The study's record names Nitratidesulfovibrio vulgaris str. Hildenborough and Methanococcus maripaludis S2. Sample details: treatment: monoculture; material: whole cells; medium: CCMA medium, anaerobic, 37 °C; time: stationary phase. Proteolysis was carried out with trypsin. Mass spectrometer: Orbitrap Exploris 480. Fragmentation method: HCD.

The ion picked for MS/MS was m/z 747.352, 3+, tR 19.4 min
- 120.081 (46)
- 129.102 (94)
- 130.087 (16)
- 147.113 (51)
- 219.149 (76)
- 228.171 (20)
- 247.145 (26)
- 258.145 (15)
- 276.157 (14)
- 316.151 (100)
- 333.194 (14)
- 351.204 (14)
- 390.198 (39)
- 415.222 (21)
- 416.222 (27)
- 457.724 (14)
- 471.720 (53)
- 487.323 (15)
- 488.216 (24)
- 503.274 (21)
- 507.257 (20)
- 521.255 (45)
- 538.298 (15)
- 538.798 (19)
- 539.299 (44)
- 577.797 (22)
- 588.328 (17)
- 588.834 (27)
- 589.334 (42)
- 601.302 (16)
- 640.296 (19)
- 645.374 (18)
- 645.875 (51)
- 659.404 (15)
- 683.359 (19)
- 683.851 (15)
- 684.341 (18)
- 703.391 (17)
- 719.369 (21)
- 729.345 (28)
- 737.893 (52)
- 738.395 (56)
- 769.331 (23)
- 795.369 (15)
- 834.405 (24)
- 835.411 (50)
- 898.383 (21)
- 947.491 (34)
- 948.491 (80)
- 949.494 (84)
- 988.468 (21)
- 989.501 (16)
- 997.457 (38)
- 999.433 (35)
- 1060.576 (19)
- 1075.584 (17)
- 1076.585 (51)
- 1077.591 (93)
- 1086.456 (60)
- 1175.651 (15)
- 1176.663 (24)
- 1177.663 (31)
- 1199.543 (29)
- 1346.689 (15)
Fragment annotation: 147.113 [y1 +K]; 351.204 [y3 +GF]; 640.296 [y6 +SSD]; 769.331 [y7 +E]; 898.383 [y8 +E]; 999.433 [y9 +T]; 1086.456 [y10 +S]; 1199.543 [y11 +L]; 997.457 [y18^2]; 247.145 [b2 +FV]; 471.720 [b8^2]; 521.255 [b9^2 +V]; 577.797 [b10^2 +L]; 129.102 [y1-H2O]; 130.087 [y1-NH3]; 333.194 [y3-H2O]; 601.302 [b5-H2O]; 219.149 [a2]; 120.081 [imm F]
Possible identities:
- FVEDKGHEVLSTEESSDGFK (secure)
Mods: none
Molecular formula: C97H146N24O37
Theoretical neutral mass: 2239.0281 Da
Backbone bonds with an ion: 10 of 19
Protein match: Conserved hypothetical archaeal protein (MMP0308, Q6M0G3)
Protein positions: 46-65
Species: Methanococcus maripaludis
Neutral mass: 2239.034 Da